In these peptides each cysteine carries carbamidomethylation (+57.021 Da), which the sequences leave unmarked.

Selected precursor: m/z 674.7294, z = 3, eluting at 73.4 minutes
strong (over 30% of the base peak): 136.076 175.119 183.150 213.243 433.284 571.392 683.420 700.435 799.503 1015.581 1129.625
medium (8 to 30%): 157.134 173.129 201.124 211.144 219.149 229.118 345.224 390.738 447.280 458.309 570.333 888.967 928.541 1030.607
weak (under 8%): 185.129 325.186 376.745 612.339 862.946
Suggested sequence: VERGKLPINSEVEILGIR (prob. 99%)
PTMs: none | Monoisotopic mass: 2021.1633 Da | Precursor error: +1.5 ppm | Bond coverage: 13 of 17 | Order not fixed by the main ion series: V1-E2, R3-K5, G16-I17
Ion assignments: 175.119: y1+, 345.224: y3+, 458.309: y4+, 571.392: y5+, 700.435: y6+, 799.503: y7+, 928.541: y8+, 1015.581: y9+, 1129.625: y10+, 229.118: b2+, 570.333: b5+, 683.420: b6+, 390.738: b7++, 447.280: b8++, 612.339: b11++, 201.124: a2+, 183.150: int(LP-CO), 211.144: int(LP), 325.186: int(PIN)

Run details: The sample was digested using trypsin. The spectra were recorded on Q Exactive.